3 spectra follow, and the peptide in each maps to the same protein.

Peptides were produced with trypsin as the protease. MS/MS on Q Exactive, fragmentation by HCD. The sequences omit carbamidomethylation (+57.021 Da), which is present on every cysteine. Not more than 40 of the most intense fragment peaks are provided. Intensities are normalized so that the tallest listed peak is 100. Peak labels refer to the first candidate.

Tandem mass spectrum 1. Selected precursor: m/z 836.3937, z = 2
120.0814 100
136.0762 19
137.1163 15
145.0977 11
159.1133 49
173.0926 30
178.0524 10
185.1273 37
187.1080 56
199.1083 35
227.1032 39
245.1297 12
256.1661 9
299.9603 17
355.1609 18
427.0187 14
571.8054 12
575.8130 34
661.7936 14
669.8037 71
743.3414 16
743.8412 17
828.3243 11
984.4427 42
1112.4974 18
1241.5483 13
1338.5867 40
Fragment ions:
ion	m/z
y1	185.13
y2	256.17
y8	984.44
y9	1112.50
y10	1241.55
y11	1338.59
y11++	669.80
y12++	743.34
b2	187.11
a2	159.11
internal PE-CO	199.11
internal PE	227.10
internal FP	245.13
internal PEQ	355.16
Imm-F	120.08
y12++ isotope	743.84
Assignment: SVFPEQANNNEWAR[+10.0083]
Conf.: near certain, 99%

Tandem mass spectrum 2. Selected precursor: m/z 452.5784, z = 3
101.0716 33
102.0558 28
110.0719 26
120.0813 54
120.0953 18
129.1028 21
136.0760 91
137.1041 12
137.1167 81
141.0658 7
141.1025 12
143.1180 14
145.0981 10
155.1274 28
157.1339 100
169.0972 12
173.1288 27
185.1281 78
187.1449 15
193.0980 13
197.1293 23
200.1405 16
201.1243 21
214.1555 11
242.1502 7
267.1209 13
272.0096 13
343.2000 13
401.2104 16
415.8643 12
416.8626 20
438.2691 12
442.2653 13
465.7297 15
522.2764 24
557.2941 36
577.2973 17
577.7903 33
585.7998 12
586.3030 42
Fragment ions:
ion	m/z
y6++	401.21
y7++	465.73
y8++	522.28
b2	185.13
b10++	586.30
b10-H2O++	577.30
b10-NH3++	577.79
a2	157.13
Imm-Q	101.07
Imm-E	102.06
Imm-Y	136.08
Assignment: AIQLEYSEAR[+10.0083]R[+10.0083]
Conf.: near certain, 99%

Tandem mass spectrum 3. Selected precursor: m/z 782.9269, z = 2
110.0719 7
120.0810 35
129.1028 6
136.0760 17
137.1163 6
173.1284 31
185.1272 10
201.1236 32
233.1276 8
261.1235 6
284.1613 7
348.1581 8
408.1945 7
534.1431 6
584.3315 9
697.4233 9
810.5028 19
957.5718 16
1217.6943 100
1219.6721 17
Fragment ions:
ion	m/z
y1	185.13
y5	584.33
y6	697.42
y7	810.50
y8	957.57
y10	1217.69
b2	201.12
b3	348.16
b3-CH4SO	284.16
a2	173.13
internal PY-CO	233.13
internal PY	261.12
internal PYF	408.19
Imm-F	120.08
Imm-Y	136.08
Assignment: SLM[+15.9949]PYFLLTQAVR[+10.0083]
Conf.: near certain, 99%

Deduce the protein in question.
26S proteasome non-ATPase regulatory subunit 3 (PSMD3, O43242, Homo sapiens).

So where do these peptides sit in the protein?
SVFPEQANNNEWAR (274-287), AIQLEYSEARR (297-307), SLMPYFLLTQAVR (356-368).

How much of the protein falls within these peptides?
A total of 38 of 534 residues (7%).